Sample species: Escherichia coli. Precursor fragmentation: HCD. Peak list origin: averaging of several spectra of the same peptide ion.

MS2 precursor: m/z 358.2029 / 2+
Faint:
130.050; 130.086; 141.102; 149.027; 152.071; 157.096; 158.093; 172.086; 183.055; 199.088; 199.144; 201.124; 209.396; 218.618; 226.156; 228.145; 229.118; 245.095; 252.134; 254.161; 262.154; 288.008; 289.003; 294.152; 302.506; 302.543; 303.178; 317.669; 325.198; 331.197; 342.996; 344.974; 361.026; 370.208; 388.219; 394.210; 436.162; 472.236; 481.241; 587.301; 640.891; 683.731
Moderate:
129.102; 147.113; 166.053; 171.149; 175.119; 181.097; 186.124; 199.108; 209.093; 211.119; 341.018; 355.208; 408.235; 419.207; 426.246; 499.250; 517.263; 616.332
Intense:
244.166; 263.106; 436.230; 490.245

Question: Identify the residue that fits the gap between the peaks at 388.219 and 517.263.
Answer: Measured gap 129.044 versus residue mass 129.043: a match to glutamate (E).

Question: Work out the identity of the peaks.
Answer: 147.113 y1; 244.166 y2; 331.197 y3; 388.219 y4; 517.263 y5; 616.332 y6; 199.144 b2; 472.236 b5; 129.102 y1-18; 130.086 y1-17; 226.156 y2-18; 370.208 y4-18; 499.250 y5-18; 171.149 a2

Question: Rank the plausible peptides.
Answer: VVEGSPK
Assignment confidence: 0.99

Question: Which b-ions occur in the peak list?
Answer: b2 and b5.

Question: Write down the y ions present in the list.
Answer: y1, y2, y3, y4, y5 and y6.

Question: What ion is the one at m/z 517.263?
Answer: What appears at m/z 517.263 is y5, namely the last 5 residues (EGSPK), charge 1+.

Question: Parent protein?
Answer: Protein CreA (creA, P0AE91), residues 138 to 144.